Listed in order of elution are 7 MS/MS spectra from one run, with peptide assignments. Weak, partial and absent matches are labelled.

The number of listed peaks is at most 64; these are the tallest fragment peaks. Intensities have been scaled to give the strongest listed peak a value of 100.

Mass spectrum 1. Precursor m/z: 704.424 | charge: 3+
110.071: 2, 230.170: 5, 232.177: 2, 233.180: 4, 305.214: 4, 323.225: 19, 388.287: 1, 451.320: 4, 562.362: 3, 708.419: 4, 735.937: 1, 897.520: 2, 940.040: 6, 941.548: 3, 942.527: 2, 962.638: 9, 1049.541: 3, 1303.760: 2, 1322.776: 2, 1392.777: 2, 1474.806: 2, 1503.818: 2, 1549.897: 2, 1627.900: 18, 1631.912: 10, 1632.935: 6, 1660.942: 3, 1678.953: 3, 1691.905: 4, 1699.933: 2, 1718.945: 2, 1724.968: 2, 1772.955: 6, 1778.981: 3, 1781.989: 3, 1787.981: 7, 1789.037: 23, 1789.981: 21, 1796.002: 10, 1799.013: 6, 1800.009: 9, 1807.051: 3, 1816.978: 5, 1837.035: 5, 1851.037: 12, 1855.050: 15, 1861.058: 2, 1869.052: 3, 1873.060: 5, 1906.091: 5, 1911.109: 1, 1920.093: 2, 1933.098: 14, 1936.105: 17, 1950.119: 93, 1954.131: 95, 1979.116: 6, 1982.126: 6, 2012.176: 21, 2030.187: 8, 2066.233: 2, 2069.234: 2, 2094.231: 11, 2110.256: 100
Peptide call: unassigned
Neutral mass: 2110.250 Da

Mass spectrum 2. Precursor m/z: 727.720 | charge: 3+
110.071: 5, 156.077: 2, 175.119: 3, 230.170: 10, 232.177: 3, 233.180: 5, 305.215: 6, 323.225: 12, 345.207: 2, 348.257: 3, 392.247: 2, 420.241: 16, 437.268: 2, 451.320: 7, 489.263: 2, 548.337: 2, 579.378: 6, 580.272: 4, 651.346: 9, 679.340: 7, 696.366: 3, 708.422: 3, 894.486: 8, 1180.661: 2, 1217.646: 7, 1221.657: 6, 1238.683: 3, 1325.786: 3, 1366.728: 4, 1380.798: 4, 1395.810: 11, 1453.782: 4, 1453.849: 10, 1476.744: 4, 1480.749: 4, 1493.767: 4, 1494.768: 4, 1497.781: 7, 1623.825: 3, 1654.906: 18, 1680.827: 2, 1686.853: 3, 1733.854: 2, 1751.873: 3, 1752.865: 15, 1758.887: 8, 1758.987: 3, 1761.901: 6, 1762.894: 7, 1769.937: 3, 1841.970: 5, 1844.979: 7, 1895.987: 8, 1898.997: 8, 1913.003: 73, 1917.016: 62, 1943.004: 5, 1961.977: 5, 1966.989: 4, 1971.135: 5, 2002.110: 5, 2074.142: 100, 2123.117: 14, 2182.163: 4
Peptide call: unknown
Neutral mass: 2180.138 Da

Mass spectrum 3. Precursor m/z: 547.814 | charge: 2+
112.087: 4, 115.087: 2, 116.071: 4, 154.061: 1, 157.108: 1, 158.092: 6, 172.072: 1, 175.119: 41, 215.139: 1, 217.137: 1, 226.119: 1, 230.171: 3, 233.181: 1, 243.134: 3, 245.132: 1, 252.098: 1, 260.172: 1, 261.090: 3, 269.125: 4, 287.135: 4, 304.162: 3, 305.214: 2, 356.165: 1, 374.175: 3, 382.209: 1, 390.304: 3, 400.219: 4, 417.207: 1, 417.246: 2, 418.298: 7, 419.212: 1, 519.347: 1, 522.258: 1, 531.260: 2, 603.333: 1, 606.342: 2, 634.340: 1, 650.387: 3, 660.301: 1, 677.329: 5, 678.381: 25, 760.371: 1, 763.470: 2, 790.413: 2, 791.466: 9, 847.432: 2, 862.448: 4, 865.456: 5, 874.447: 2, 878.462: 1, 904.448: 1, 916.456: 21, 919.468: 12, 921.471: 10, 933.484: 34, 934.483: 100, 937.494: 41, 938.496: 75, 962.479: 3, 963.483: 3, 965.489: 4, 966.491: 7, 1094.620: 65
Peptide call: unknown
Neutral mass: 1093.613 Da

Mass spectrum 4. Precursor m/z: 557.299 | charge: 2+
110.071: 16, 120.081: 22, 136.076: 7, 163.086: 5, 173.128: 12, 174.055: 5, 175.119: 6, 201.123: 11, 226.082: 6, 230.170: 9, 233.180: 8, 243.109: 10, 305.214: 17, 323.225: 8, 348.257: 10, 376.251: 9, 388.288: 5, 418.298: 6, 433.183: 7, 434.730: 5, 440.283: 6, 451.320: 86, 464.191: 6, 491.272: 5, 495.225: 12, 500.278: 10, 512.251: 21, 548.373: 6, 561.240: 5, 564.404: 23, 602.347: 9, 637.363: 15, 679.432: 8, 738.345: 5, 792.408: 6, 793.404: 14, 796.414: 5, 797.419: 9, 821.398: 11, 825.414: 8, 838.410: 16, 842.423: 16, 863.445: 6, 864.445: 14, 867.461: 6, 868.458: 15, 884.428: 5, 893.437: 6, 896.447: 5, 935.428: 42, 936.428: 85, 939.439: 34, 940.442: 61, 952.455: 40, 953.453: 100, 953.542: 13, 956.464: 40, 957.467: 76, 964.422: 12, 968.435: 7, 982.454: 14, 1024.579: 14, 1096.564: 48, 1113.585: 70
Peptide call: not identified
Neutral mass: 1112.583 Da

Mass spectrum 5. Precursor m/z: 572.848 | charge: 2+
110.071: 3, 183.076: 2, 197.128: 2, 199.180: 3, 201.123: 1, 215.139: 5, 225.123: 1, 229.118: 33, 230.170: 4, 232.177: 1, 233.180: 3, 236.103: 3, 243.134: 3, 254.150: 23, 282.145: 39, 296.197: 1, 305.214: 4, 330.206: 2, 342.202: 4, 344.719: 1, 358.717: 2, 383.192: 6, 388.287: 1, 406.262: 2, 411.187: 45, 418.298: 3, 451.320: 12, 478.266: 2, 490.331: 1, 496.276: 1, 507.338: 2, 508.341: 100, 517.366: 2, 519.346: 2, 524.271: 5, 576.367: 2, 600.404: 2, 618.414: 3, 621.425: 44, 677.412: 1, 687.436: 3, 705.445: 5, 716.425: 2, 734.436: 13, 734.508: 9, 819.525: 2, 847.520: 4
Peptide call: (ac)-SLGPVTPK(tmtpro)
Confidence: uncertain, 40%
Other candidates: something unlisted (uncertain, 60%)
Neutral mass: 1143.681 Da
Labelled peaks:
a2: 215.14
b2-H2O: 225.12
b2: 243.13
b3-H2O: 282.15
whole tag: 305.21
y1: 451.32
b5-H2O: 478.27
b5: 496.28

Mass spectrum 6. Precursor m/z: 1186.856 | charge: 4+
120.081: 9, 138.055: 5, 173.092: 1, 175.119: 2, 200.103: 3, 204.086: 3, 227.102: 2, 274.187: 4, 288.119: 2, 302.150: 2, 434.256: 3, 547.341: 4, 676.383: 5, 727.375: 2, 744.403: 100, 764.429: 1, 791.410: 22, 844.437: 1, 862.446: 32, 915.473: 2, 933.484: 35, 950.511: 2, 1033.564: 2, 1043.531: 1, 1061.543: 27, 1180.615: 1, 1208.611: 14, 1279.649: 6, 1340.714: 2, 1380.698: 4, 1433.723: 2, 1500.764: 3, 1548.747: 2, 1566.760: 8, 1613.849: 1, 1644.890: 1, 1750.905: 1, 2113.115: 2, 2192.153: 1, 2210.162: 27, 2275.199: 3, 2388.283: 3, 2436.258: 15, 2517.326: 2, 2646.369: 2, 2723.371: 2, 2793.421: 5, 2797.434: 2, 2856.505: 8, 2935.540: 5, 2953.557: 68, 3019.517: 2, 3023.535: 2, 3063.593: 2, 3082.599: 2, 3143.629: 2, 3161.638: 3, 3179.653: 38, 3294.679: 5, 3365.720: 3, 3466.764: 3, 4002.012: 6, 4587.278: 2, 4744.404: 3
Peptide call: not identified
Neutral mass: 4743.395 Da

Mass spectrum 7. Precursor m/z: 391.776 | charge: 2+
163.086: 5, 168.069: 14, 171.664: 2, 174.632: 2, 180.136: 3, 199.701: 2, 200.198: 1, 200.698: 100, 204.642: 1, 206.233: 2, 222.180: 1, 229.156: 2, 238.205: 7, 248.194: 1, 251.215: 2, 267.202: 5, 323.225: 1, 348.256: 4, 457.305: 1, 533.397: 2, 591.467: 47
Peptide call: no confident match
Neutral mass: 781.537 Da

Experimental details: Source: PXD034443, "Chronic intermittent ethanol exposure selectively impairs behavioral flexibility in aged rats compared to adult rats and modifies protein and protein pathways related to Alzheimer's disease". Species: Rattus norvegicus. Recorded for this sample: material: hippocampus; time: aged (70 weeks old at start); tmt mix: ethanol gavage and water gavage rats; fraction: 22. The peptides come from proteins digested with trypsin. Instrument for these spectra: Q Exactive HF.